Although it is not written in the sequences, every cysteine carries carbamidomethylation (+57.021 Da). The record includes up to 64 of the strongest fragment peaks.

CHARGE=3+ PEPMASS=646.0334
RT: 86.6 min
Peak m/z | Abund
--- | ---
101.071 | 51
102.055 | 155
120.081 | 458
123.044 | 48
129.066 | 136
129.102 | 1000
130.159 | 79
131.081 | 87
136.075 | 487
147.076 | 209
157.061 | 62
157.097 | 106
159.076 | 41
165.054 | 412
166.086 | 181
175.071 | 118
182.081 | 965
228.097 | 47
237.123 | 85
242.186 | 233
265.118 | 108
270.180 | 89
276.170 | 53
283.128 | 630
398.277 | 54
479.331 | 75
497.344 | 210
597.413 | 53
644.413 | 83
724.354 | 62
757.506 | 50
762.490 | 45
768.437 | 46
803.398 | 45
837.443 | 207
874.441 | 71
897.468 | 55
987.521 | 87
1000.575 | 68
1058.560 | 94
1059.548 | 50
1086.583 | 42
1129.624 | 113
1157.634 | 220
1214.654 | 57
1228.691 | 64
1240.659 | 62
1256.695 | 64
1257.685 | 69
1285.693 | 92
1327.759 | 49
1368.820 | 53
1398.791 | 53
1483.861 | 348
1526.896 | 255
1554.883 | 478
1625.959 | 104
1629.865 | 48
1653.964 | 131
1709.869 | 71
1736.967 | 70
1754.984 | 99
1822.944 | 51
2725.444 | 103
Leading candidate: GVLKVFLENVIRDAVTY (0.99)
Chemical formula: C90H146N22O25
Mass error: -2.4 ppm
Share of listed intensity explained: 66%
Backbone bonds with an ion: 14 of 16
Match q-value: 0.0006
Measured neutral mass: 1935.078 Da
Order not fixed by the main ion series: G1-V2, E8-N9
Identified fragments:
- y1, 182.081
- y2, 283.128
- y6, 724.354
- y7, 837.443
- b2, 157.097
- b3, 270.180
- b4, 398.277
- b5, 497.344
- b6, 644.413
- b7, 757.506
- b9, 1000.575
- b12, 1368.820
- b13, 1483.861
- b14, 1554.883
- b15, 1653.964
- b16, 1754.984
- y2-H2O, 265.118
- b5-H2O, 479.331
- a2, 129.102
- a3, 242.186
- a14, 1526.896
- a15, 1625.959
- imm(E), 102.055
- imm(F), 120.081
- imm(Y), 136.075

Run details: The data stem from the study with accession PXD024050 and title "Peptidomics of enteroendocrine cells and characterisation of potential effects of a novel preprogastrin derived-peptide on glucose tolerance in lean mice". The sample material stems from Mus musculus. Proteolytic digestion was not part of the sample preparation. Data were collected on Q Exactive.